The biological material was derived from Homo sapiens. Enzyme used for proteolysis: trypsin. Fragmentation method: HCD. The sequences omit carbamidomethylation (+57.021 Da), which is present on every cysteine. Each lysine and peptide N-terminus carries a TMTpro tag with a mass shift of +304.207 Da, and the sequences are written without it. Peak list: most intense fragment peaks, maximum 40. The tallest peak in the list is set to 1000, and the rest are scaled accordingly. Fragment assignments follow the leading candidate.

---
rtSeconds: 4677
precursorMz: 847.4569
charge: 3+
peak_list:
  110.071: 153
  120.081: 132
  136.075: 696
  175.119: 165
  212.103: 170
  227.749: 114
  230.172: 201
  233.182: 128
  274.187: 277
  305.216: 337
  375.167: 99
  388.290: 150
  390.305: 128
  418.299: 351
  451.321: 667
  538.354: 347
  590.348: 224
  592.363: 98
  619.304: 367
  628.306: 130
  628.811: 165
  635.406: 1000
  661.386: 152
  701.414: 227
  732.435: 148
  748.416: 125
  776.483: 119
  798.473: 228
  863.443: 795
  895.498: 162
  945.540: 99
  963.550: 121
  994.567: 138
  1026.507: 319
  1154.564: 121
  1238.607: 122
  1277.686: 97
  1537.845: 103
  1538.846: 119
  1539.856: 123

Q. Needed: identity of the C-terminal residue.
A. The residue is lysine (K).

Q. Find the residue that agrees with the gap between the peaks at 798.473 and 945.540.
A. Gap: 147.067 | Match: phenylalanine (F) | Residue mass: 147.068

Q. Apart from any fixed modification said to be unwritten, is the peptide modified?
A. No modification to report.

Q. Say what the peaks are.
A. y(1) at 451.32 | y(2) at 538.35 | y(3) at 635.41 | y(4) at 798.47 | y(5) at 945.54 | b(3) at 590.35 | b(4) at 661.39 | b(5) at 748.42 | b(6) at 863.44 | b(7) at 1026.51 | b(8) at 1154.56 | imm. F at 120.08 | imm. Y at 136.08 | whole tag at 305.22

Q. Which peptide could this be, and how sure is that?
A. GIDASDYQTVQIFYPSK
Estimated confidence: confident, 98%